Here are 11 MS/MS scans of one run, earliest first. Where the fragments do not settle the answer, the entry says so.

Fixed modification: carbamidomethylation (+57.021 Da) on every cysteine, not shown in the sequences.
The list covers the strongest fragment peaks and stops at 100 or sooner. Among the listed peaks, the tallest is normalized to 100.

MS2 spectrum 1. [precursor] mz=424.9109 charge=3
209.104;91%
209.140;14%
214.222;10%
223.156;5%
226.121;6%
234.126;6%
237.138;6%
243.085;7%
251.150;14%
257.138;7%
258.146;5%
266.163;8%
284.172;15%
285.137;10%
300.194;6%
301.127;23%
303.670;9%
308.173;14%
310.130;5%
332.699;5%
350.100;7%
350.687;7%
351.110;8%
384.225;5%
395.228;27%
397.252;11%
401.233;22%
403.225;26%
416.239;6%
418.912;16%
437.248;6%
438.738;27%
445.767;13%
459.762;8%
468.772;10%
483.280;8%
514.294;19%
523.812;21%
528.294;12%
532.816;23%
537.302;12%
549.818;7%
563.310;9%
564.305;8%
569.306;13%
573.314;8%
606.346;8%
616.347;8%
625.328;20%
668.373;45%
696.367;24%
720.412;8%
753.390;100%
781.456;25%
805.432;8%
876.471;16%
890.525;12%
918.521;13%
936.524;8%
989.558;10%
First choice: AHVK(+72.02)RPDLHK
Confidence: fairly high
Next best: none in contention
Chemical formula: C56H93N19O15
Precursor neutral mass: 1271.711 Da
Fragment ions: 209.104 [b(2)+], 438.738 [b(7)++], 532.816 [y(8)++], 401.233 [y(9)+++], 523.812 [y(8)-H2O++], 418.912 [p-H2O+++], 876.471 [b(7)+], 284.172 [y(2)+], 308.173 [b(3)+], 569.306 [internal K(+72.02)RPD], 397.252 [y(3)+], 989.558 [b(8)+], 266.163 [y(2)-H2O+], 483.280 [y(7)++], 437.248 [internal HVK(+72.02)], 332.699 [b(5)++]

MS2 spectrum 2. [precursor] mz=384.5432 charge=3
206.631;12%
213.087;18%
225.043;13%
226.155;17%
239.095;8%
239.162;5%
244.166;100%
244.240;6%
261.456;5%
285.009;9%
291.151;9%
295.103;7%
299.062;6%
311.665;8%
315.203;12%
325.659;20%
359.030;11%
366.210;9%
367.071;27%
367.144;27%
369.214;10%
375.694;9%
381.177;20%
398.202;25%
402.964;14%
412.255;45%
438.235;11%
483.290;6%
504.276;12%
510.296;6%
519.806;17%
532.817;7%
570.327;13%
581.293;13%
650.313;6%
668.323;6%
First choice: PDPAK(+72.02)SAPAPK as its M+1 isotope
Confidence: fairly high
Next best: none in contention
Chemical formula: C51H83N13O17
Precursor neutral mass: 1150.608 Da (M+1 peak)
Fragment ions: 244.166 [y(2)+], 412.255 [y(4)+], 325.659 [b(6)-H2O++], 381.177 [b(4)+], 213.087 [b(2)+], 226.155 [y(2)-H2O+], 570.327 [y(6)+], 581.293 [b(5)+], 315.203 [y(3)+], 206.631 [y(4)++], 369.214 [internal PAK(+72.02)], 291.151 [b(5)++], 650.313 [b(6)-H2O+], 483.290 [y(5)+], 668.323 [b(6)+]

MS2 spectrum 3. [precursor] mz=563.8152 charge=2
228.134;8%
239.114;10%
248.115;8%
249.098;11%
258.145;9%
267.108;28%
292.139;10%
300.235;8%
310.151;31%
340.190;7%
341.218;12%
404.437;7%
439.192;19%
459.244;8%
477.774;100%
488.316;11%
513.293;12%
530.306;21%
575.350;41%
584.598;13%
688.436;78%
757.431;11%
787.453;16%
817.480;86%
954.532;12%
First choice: TAHEISLK(+72.02)R
Confidence: fairly high
Next best: none in contention
Chemical formula: C48H83N15O16
Precursor neutral mass: 1125.616 Da
Fragment ions: 477.774 [y(7)++], 817.480 [y(6)+], 688.436 [y(5)+], 575.350 [y(4)+], 310.151 [b(3)+], 267.108 [internal HE], 439.192 [b(4)+], 513.293 [y(8)++], 954.532 [y(7)+], 249.098 [internal HE-H2O], 488.316 [y(3)+], 239.114 [internal HE-CO], 292.139 [b(3)-H2O+]

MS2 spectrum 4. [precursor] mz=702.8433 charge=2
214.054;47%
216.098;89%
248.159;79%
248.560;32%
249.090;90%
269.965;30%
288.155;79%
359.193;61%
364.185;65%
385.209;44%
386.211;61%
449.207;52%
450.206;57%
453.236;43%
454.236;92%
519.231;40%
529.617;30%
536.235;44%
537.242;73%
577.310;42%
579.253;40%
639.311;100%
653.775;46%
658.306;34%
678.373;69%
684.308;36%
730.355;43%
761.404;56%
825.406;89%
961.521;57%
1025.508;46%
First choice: NTYK(+72.02)M(+15.99)TSLETK as its M+1 isotope
Confidence: fairly high
Next best: none in contention
Chemical formula: C59H98N14O23S
Precursor neutral mass: 1403.672 Da (M+1 peak)
Fragment ions: 825.406 [y(7)+], 216.098 [b(2)+], 248.159 [y(2)+], 537.242 [internal K(+72.02)M(+15.99)TS iso1], 678.373 [y(6)+], 359.193 [y(3)-H2O+], 961.521 [y(8)-CH4SO+], 761.404 [y(7)-CH4SO+], 449.207 [internal K(+72.02)M(+15.99)T], 1025.508 [y(8)+], 536.235 [internal K(+72.02)M(+15.99)TS], 577.310 [y(5)+]

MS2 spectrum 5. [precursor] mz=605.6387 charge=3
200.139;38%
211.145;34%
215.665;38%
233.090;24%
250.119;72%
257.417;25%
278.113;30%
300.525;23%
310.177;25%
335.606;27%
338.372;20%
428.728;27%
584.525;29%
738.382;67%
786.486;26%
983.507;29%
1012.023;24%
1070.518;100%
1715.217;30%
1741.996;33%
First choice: NYGSPLISGSTPK(+72.02)HER
Confidence: low
Next best: none in contention
Precursor neutral mass: 1813.894 Da
Fragment ions: 1070.518 [y(9)+], 250.119 [a(2)+], 738.382 [y(5)+], 211.145 [internal PL], 278.113 [b(2)+], 983.507 [y(8)+]

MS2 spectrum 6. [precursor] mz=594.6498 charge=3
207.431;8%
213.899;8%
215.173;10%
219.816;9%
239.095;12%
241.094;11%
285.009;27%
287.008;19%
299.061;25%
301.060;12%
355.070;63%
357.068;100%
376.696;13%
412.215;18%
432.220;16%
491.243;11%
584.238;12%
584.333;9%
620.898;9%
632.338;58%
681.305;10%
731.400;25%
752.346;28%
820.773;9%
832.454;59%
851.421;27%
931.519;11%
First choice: APGQHGGFVVTVK(+72.02)QER
Confidence: low
Next best: none in contention
Precursor neutral mass: 1780.928 Da
Fragment ions: 832.454 [y(6)+], 632.338 [y(4)+], 752.346 [b(8)+], 851.421 [b(9)+], 731.400 [y(5)+], 432.220 [y(3)+], 931.519 [y(7)+], 491.243 [b(5)+]

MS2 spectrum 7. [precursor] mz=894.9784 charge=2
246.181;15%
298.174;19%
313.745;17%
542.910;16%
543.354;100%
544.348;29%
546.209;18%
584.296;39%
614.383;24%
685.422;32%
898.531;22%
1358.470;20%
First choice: ISM(+15.99)SEVDLNVAAPK(+72.02)VK
Confidence: very low
Next best: none in contention
Precursor neutral mass: 1787.942 Da
Fragment ions: 543.354 [y(4)+], 685.422 [y(6)+], 614.383 [y(5)+], 898.531 [y(8)+], 298.174 [internal PK(+72.02)], 246.181 [y(2)+]

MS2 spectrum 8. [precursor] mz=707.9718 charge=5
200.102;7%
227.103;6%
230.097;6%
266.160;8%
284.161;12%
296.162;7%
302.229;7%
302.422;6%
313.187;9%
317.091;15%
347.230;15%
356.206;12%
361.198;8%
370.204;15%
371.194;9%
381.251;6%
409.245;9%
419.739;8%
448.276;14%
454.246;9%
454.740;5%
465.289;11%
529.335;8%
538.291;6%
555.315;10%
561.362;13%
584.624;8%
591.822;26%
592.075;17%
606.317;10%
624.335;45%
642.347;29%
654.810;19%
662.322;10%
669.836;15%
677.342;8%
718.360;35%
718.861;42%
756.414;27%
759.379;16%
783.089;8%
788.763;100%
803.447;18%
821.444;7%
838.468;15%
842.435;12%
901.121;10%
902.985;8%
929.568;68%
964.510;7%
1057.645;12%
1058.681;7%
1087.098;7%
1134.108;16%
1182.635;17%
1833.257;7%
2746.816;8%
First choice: QAILESPVSSCPPELANHPDAQHKPGTILTK(+72.02)K
Confidence: low
Next best: none in contention
Precursor neutral mass: 3534.823 Da
Fragment ions: 788.763 [y(21)+++], 929.568 [y(8)+], 624.335 [b(6)-H2O+], 642.347 [b(6)+], 756.414 [y(20)+++], 803.447 [y(14)++], 1182.635 [y(21)++], 1134.108 [y(20)++], 838.468 [b(8)+], 347.230 [y(2)+], 448.276 [y(3)+], 561.362 [y(4)+], 284.161 [internal SPV], 465.289 [y(8)++], 555.315 [b(5)+], 371.194 [internal SPVS], 313.187 [b(3)+], 409.245 [b(4)-NH3+], 677.342 [internal PDAQHK], 266.160 [internal HK], 529.335 [y(9)++], 821.444 [b(8)-NH3+], 296.162 [b(3)-NH3+], 200.102 [b(2)+], 227.103 [internal PE], 538.291 [b(5)-NH3+]

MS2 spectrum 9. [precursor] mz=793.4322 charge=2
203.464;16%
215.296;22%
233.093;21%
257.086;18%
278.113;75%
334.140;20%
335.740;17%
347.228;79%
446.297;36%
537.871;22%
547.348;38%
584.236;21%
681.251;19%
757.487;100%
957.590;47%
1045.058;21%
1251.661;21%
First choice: STYNYSLPITVK(+72.02)K
Confidence: very low
Next best: none in contention
Precursor neutral mass: 1584.850 Da
Fragment ions: 757.487 [y(6)+], 347.228 [y(2)+], 278.113 [internal YN], 957.590 [y(8)+], 547.348 [y(4)+], 446.297 [y(3)+], 334.140 [b(3)-H2O+]

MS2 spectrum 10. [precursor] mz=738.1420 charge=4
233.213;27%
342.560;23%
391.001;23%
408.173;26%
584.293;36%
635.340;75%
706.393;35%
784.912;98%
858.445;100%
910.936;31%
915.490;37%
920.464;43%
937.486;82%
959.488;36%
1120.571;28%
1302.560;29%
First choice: GPAGPAAQQAAK(+72.02)LFGLEPGRPPPTGPEHK as its M+1 isotope
Confidence: low
Next best: none in contention
Precursor neutral mass: 2948.539 Da (M+1 peak)
Fragment ions: 858.445 [y(16)++], 784.912 [y(15)++], 635.340 [y(12)++], 920.464 [b(11)+], 959.488 [y(9)+], 1120.571 [b(12)+]

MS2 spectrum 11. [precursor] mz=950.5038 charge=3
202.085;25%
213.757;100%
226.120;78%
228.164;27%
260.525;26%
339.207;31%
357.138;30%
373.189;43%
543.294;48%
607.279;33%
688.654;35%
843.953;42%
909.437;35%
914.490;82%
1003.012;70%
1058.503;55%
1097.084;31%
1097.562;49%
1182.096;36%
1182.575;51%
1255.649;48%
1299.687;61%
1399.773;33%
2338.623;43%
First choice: LPQFGISTPGSDLHVNAK(+72.02)GPQVSGELK as its M+1 isotope
Confidence: low
Next best: none in contention
Precursor neutral mass: 2848.490 Da (M+1 peak)
Fragment ions: 914.490 [y(9)+], 1003.012 [y(19)++], 1299.687 [y(12)+], 1182.575 [b(12)-H2O+], 1255.649 [y(24)++], 543.294 [b(5)+], 373.189 [internal PQF], 1182.096 [y(23)++], 607.279 [internal PGSDLH], 339.207 [b(3)+], 357.138 [internal PGSD]

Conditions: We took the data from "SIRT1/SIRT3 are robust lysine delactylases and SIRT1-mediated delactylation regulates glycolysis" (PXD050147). This sample is of Homo sapiens origin. Sample conditions: strain: HepG2; material: cells; health: hepatoblastoma; genotype: SIRT1 knockout; extract: lysine lactylation peptide enrichment (pan anti-Kla). Proteins were proteolysed with trypsin. MS/MS on Q Exactive HF, fragmentation by HCD.